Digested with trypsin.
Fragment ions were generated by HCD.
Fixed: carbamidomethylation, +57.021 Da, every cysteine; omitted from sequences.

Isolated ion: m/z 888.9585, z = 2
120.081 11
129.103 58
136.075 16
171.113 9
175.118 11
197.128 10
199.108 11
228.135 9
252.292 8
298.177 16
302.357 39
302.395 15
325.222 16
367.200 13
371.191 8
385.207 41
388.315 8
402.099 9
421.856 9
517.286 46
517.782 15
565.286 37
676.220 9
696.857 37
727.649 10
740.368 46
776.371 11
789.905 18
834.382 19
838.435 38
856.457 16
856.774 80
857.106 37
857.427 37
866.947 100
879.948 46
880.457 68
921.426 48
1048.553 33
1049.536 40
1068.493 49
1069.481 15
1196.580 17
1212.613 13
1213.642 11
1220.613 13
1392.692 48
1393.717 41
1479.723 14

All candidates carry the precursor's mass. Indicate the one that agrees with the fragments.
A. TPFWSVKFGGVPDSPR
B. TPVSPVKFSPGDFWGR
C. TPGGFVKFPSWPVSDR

B: TPVSPVKFSPGDFWGR.

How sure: confident, 99%
Annotation: prec-17^2 at 880.457, y9 at 1068.493, y12 at 1392.692, y8 at 921.426, prec-18^2 at 879.948, y13^2 at 740.368, b4 at 385.207, y15^2 at 838.435, y4 at 565.286, y12^2 at 696.857, y7 at 834.382, y14^2 at 789.905, y10 at 1196.580, b3 at 298.177, int(PVK) at 325.222, y13 at 1479.723, b4-18 at 367.200, b12 at 1212.613, b2 at 199.108, y1 at 175.118, imm F at 120.081, int(PV) at 197.128, a2 at 171.113